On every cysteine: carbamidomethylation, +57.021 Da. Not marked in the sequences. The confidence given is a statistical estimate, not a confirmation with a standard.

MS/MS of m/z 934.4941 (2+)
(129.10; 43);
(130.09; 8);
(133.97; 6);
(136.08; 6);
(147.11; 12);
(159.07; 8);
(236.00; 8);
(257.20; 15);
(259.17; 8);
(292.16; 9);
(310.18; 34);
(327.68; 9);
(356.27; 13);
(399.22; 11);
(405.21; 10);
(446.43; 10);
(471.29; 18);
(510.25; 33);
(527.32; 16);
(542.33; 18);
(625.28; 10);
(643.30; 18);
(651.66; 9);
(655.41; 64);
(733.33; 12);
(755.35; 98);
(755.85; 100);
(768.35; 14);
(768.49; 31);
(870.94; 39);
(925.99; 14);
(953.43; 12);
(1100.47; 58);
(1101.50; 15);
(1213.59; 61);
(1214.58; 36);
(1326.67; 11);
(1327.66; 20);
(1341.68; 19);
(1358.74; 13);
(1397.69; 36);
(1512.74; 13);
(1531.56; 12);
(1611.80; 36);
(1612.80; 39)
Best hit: KKVDAIIFEAQDAEYK, 0.99
Mods: none
Error: +0.5 ppm
Cleavages seen: 11 of 15
From protein: Dynein axonemal heavy chain 6 (DNAH6, Q9C0G6)
Observed mass: 1866.974 Da
Residues whose order the peaks leave open: E9-Q11, A13-E14
Fragment ions: y1 (147.11) | y2 (310.18) | y4 (510.25) | y5 (625.28) | y8 (953.43) | y9 (1100.47) | y10 (1213.59) | y11 (1326.67) | y12 (1397.69) | y13 (1512.74) | y14 (1611.80) | b2 (257.20) | b3 (356.27) | b4 (471.29) | b5 (542.33) | b6 (655.41) | b7 (768.49) | b12 (1358.74) | y1-H2O (129.10) | y1-NH3 (130.09) | y2-H2O (292.16) | b12-NH3 (1341.68) | p-NH3^2+ (925.99) | internal-VDAI (399.22) | Y immonium (136.08) | y14 13C (1612.80)

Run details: The sample material stems from Homo sapiens. Enzymatic digestion was performed using trypsin. Fragmentation type: HCD.